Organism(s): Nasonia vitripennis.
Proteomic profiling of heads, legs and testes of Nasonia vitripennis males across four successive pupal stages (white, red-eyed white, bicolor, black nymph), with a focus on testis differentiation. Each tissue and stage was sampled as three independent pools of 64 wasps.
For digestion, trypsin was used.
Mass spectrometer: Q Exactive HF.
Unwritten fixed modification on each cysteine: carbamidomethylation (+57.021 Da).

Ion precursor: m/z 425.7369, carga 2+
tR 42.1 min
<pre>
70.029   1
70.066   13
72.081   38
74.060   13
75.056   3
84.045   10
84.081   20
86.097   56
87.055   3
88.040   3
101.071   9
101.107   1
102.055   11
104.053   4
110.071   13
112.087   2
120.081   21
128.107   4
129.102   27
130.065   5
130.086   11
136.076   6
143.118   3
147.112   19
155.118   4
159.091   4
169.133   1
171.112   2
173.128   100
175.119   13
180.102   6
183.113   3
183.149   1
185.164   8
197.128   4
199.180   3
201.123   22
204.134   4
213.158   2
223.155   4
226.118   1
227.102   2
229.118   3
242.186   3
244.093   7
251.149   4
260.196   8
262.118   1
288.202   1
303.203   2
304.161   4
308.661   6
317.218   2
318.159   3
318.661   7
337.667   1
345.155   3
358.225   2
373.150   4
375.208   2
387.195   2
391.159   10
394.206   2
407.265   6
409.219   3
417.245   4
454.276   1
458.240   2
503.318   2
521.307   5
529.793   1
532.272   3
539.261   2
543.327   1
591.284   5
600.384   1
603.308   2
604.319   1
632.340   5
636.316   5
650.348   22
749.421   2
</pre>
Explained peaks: 173.128 (a2); 86.097 (imm L/I); 72.081 (imm V); 129.102 (y1-18); 201.123 (b2); 650.348 (y5); 120.081 (imm F); 84.081 (imm K-17); 147.112 (y1); 74.060 (a1); 130.086 (y1-17); 102.055 (imm E); 84.045 (imm E-18); 391.159 (int ENF); 260.196 (y2); 244.093 (int EN); 407.265 (y3); 632.340 (y5-18); 521.307 (y4); 373.150 (int ENF-18); 183.113 (b2-18); 229.118 (int VE); 242.186 (y2-18); 87.055 (imm N); 749.421 (y6); 262.118 (int NF); 101.107 (imm K)
Peptide call: TVENFLK - secure
Modified residues: none
Elemental formula: C39H63N9O12
Theoretical neutral mass: 849.4596 Da
Backbone bonds with an ion: 6 of 6
Precursor neutral mass: 849.459 Da
Order not shown by the fragments: none